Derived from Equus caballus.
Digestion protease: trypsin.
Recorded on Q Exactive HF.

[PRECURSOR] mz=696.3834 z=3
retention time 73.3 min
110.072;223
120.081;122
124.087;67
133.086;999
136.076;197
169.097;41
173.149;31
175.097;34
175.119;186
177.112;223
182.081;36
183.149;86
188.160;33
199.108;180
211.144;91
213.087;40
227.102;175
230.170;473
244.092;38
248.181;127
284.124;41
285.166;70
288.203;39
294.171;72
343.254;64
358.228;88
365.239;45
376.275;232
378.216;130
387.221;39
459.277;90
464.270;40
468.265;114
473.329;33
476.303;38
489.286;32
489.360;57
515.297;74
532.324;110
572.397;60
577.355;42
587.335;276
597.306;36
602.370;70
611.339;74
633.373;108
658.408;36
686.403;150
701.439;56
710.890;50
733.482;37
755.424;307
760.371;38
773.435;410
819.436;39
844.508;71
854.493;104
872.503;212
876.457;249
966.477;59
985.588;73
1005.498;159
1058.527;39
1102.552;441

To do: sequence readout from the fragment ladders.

The precursor sits at m/z 696.3834 with charge 3+, so the neutral mass is 2086.128 Da.

Reading from the C-terminal end, the y series starts at water plus a proton (19.018):
y1 175.119: +156.101 = R
y 532.324: +357.205 = a stretch that the mass alone does not identify
y 633.373: +101.049 = T
y 819.436: +186.063 = possibly W, or A + D, or E + G
y 876.457: +57.021 = G
y 1005.498: +129.041 = E
y 1102.552: +97.054 = P
Difference between MH+ and the last y ion: 984.58 = a stretch that the mass alone does not identify

b series | from N-terminus | start H+ (1.007):
b1 358.228: +357.221 = Q with the terminal +229.16
b2 459.277: +101.049 = T
b3 587.335: +128.058 = Q
b4 686.403: +99.068 = V
b5 773.435: +87.032 = S
b6 872.503: +99.068 = V
b7 985.588: +113.085 = L/I

What the steps support is (tmt)-QTQVSVLPEG[gap 186.063]T[gap 357.205]R; they leave the rest open. I and L are not distinguished.

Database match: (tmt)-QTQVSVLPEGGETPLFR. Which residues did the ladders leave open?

GE weighs 186.064, for the gap of 186.063.
PLF weighs 357.205, for the gap of 357.205.
Total: 2086.126 Da calculated, 2086.128 Da from the precursor.

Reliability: 99%
Ion assignments: 175.119: y1 | 532.324: y4 | 633.373: y5 | 819.436: y7 | 876.457: y8 | 1005.498: y9 | 1102.552: y10 | 358.228: b1 | 459.277: b2 | 587.335: b3 | 686.403: b4 | 773.435: b5 | 872.503: b6 | 985.588: b7 | 515.297: y4-NH3 | 755.424: b5-H2O | 854.493: b6-H2O | 658.408: a4 | 844.508: a6 | 244.092: internal EGG | 284.124: internal PEG | 120.081: imm. F | 230.170: intact tag